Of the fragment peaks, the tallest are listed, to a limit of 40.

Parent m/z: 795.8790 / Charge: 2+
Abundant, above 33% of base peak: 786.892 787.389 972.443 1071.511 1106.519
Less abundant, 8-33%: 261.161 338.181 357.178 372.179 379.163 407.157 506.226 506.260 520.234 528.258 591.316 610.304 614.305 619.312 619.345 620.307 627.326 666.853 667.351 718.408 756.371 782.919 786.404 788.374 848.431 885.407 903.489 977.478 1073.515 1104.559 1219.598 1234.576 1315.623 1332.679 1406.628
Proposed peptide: IAGDYVSEEVW(+3.99)YR (very likely)
Theoretical neutral mass: 1589.7362 Da | Share of listed intensity explained: 42% | Bond coverage: 9 of 12 | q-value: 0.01 | Precursor neutral mass: 1589.743 Da | Order taken from the database: I1-A2, G3-D4, Y12-R13
Fragment assignments:
m/z 338.18: y2
m/z 357.18: b4
m/z 407.16: AGDY internal
m/z 520.23: b5
m/z 528.26: y3
m/z 591.32: a6
m/z 610.30: y4-NH3
m/z 619.31: b6
m/z 627.33: y4
m/z 756.37: y5
m/z 885.41: y6
m/z 972.44: y7
m/z 1071.51: y8
m/z 1234.58: y9
m/z 1406.63: y11

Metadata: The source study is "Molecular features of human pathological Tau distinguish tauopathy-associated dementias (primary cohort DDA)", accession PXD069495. Source species: Homo sapiens. Recorded for this sample: material: cerebral cortex; clinical group: chronic traumatic encephalopathy; extract: sarkosyl-insoluble fraction. Protease: trypsin. The spectra were recorded on timsTOF Pro.